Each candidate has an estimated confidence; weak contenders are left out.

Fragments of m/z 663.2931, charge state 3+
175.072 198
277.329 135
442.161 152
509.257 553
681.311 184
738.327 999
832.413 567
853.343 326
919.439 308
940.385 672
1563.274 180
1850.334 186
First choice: SSLRETTGSESDGGDSSSTK [0.90]
PTMs: none | Calculated monoisotopic mass: 1986.8614 Da | Matched intensity: 85% | Backbone bonds with an ion: 8 of 19 | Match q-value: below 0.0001 | Protein match: SH3 domain-containing kinase-binding protein 1 (SH3KBP1, Q96B97) | Measured neutral mass: 1986.857 Da
Fragment assignments: y5+ = 509.257, y7+ = 681.311, y8+ = 738.327, y9+ = 853.343, y10+ = 940.385, b2+ = 175.072, b8+ = 832.413, b9+ = 919.439

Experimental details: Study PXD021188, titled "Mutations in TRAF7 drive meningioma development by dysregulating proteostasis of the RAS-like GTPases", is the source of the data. The biological material was derived from Homo sapiens. The study asks how loss of the E3 ubiquitin ligase TRAF7, mutated in meningioma, rewires the proteome of primary meningeal cells. These shotgun proteome runs likely compare TRAF7 knockdown (shTRAF7) with GFP control knockdown (shGFP), in triplicate. Experimental condition: material: primary meningeal cells; extract: tryptic digest, total proteome. Digestion of the proteins employed trypsin. Measurements were performed with Q Exactive HF as the instrument.